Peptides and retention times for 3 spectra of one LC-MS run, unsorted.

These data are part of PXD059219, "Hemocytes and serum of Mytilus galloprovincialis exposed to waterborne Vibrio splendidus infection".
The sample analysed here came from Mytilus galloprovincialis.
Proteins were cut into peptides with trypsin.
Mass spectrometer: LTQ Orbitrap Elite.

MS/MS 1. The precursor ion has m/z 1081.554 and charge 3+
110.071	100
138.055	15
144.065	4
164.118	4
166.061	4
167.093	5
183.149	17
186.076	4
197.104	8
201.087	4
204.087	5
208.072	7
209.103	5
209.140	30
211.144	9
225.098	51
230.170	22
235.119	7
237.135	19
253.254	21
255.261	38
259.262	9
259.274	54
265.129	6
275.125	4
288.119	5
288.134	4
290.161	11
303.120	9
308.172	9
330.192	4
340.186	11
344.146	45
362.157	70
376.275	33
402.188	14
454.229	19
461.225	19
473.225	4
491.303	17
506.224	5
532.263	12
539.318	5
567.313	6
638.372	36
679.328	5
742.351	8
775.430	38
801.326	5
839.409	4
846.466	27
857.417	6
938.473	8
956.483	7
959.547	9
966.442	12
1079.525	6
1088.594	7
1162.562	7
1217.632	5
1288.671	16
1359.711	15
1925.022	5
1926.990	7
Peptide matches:
  SHHVAFSAELTHPIENIAAEEIAHFDK[+229.1629] (very high, 99%)
Matched peaks: [(110.071, "immonium H"), (183.149, "int. PI-CO"), (197.104, "a2"), (201.087, "int. AE"), (209.103, "int. AH"), (209.140, "int. HV-CO"), (211.144, "int. PI"), (225.098, "b2"), (230.170, "tag ion"), (235.119, "int. HP"), (237.135, "int. HV"), (275.125, "int. HH"), (288.119, "int. SAE"), (308.172, "int. HVA"), (340.186, "int. PIE"), (344.146, "b3-H2O"), (362.157, "b3"), (376.275, "y1"), (454.229, "int. PIEN"), (461.225, "b4"), (491.303, "y2"), (532.263, "b5"), (567.313, "int. PIENI"), (638.372, "y3"), (679.328, "b6"), (775.430, "y4"), (846.466, "y5"), (959.547, "y6"), (966.442, "b9"), (1079.525, "b10"), (1088.594, "y7"), (1162.562, "b11-H2O"), (1217.632, "y8"), (1288.671, "y9"), (1359.711, "y10")]
tR = 133.9 min

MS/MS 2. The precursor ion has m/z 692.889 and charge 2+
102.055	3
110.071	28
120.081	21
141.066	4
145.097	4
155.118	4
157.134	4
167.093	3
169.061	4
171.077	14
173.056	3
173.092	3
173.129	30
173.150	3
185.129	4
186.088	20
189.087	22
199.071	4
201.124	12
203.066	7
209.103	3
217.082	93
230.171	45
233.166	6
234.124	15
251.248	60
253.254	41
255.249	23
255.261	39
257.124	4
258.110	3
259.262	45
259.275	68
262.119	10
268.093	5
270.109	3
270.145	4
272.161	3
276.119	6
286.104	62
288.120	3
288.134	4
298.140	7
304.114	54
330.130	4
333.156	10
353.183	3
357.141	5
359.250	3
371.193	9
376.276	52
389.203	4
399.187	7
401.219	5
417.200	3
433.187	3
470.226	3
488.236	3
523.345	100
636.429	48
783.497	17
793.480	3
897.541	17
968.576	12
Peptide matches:
  TDSIANFIFK[+229.1629] (very high, 99%)
Matched peaks: [(120.081, "immonium F"), (157.134, "int. IA-CO"), (173.129, "int. SI-CO"), (185.129, "int. IA"), (186.088, "int. AN"), (189.087, "a2"), (199.071, "b2-H2O"), (201.124, "int. SI"), (203.066, "int. DS"), (217.082, "b2"), (230.171, "tag ion"), (234.124, "int. NF-CO"), (262.119, "int. NF"), (272.161, "int. SIA"), (276.119, "a3"), (286.104, "b3-H2O"), (304.114, "b3"), (333.156, "int. ANF"), (359.250, "y1-NH3"), (376.276, "y1"), (389.203, "a4"), (399.187, "b4-H2O"), (417.200, "b4"), (470.226, "b5-H2O"), (488.236, "b5"), (523.345, "y2"), (636.429, "y3"), (783.497, "y4"), (897.541, "y5"), (968.576, "y6")]
tR = 151.4 min

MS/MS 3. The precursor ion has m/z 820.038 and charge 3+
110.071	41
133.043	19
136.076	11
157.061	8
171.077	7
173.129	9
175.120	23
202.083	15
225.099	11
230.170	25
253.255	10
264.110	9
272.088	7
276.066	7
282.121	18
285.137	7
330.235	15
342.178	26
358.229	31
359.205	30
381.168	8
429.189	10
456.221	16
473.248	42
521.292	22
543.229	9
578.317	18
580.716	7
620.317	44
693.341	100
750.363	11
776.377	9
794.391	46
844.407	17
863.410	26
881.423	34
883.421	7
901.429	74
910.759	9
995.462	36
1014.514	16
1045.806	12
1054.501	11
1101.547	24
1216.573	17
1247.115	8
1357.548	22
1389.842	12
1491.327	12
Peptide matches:
  [+229.1629]-QYGDTSNSC[+57.0215]DSLGSHFNPSR (very high, 99%)
Matched peaks: [(110.071, "immonium H"), (133.043, "immonium C(cam)"), (136.076, "immonium Y"), (175.120, "y1"), (202.083, "int. SN"), (225.099, "int. SH"), (230.170, "tag ion"), (264.110, "int. GSH-H2O"), (276.066, "int. C[+57.0215]D"), (282.121, "int. GSH"), (285.137, "int. HF"), (330.235, "a1"), (342.178, "y3-NH3"), (358.229, "b1"), (359.205, "y3"), (429.189, "int. GSHF"), (456.221, "y4-NH3"), (473.248, "y4"), (521.292, "b2"), (578.317, "b3"), (620.317, "y5"), (693.341, "b4"), (776.377, "b5-H2O"), (794.391, "b5"), (844.407, "y7"), (863.410, "b6-H2O"), (881.423, "b6"), (883.421, "y8-H2O"), (901.429, "y8"), (995.462, "b7"), (1014.514, "y9"), (1101.547, "y10"), (1216.573, "y11"), (1357.548, "b10")]
tR = 80.6 min